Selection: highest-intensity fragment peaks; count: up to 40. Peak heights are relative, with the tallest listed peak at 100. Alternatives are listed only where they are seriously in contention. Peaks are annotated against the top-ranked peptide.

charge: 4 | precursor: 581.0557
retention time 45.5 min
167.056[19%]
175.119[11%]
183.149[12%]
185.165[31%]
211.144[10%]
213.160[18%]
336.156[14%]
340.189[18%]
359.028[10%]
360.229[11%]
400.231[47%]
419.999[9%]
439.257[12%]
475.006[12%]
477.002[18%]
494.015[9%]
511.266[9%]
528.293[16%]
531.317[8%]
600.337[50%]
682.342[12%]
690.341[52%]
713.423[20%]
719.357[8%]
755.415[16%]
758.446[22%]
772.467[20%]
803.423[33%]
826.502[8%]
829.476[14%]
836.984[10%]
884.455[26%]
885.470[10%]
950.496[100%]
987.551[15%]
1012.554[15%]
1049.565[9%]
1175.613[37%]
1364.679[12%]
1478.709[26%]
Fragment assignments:
- 175.119: y1+
- 400.231: y3+
- 528.293: y4+
- 755.415: y6+
- 884.455: y7+
- 1012.554: y8+
- 1175.613: y9+
- 682.342: y11++
- 1478.709: y12+
- 511.266: y4-NH3+
- 340.189: internal-PLE
- 439.257: internal-PLEV
Top candidate: LKPLEVYDGMYKEQVQPQR, 99%
Modified residues: none | Molecular formula: C104H165N27O31S | Calculated monoisotopic mass: 2320.1886 Da | Matched intensity: 30% | Protein match: Large ribosomal subunit protein uL23m (MRP20, A0A1D8PCJ1) | Protein's organism: Candida albicans | Order not fixed by the main ion series: L1-Y7, G9-M10, Q14-V15, P17-Q18
Further peaks fit a co-eluting peptide: IVFLGDQSVGK (2+), giving b2+ 213.160, b3+ 360.229, y7+ 690.341, y8+ 803.423, y9+ 950.496, y10+ 1049.565

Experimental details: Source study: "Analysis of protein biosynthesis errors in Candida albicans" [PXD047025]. This sample is of Candida albicans origin. Sample details: strain: T0; genotype: wild type; material: cells; medium: YPD; time: exponential phase (OD 1.0-1.5). Proteolysis: trypsin. The instrument was Q Exactive.